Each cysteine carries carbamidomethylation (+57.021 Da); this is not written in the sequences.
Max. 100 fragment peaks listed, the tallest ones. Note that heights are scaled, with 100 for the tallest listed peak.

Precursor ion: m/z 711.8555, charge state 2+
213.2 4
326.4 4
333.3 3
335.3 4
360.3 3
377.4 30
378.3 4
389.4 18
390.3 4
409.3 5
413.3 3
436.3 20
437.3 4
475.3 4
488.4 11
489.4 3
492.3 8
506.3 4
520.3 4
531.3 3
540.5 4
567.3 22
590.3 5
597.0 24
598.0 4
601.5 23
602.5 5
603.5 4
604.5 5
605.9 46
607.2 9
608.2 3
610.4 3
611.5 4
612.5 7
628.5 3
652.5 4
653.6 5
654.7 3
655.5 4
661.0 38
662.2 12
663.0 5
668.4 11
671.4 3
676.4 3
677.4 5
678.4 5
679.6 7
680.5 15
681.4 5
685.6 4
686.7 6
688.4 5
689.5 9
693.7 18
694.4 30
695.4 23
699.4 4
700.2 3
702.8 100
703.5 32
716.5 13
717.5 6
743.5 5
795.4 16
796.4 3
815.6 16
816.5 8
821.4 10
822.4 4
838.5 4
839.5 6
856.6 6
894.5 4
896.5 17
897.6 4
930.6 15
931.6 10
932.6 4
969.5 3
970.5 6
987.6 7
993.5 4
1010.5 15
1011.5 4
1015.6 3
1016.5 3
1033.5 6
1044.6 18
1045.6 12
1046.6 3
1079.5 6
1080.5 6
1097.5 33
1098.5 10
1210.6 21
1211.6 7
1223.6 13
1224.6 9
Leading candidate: VLLSNTDLMTCR 99%
Monoisotopic mass: 1421.7007 Da
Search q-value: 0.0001
Source protein: Uncharacterized protein (CGI_10023154, K1QZI0)
Species: Magallana gigas
Residues the ladder does not order: V1-L2, C11-R12
Explained peaks: 335.3 = y2, 436.3 = y3, 567.3 = y4, 680.5 = y5, 795.4 = y6, 896.5 = y7, 1010.5 = y8, 1097.5 = y9, 1210.6 = y10, 605.9 = y10(2+), 213.2 = b2, 326.4 = b3, 413.3 = b4, 628.5 = b6, 743.5 = b7, 856.6 = b8, 987.6 = b9, 389.4 = y6-H2O(2+), 993.5 = y8-NH3, 1079.5 = y9-H2O, 1080.5 = y9-NH3, 597.0 = y10-H2O(2+), 610.4 = b6-H2O, 611.5 = b6-NH3, 838.5 = b8-H2O, 839.5 = b8-NH3, 969.5 = b9-H2O, 970.5 = b9-NH3, 702.8 = parent-H2O(2+), 437.3 = y3 13C, 681.4 = y5 13C, 796.4 = y6 13C, 897.6 = y7 13C, 1011.5 = y8 13C, 1098.5 = y9 13C, 1211.6 = y10 13C

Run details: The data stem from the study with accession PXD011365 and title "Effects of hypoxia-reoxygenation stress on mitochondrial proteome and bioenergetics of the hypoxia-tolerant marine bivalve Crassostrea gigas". The material is from Magallana gigas. Sample details: material: gill mitochondria; extract: phosphoprotein-enriched mitochondrial proteins. The peptides come from proteins digested with trypsin. Fragment masses are of low resolution, good to about 0.5 m/z.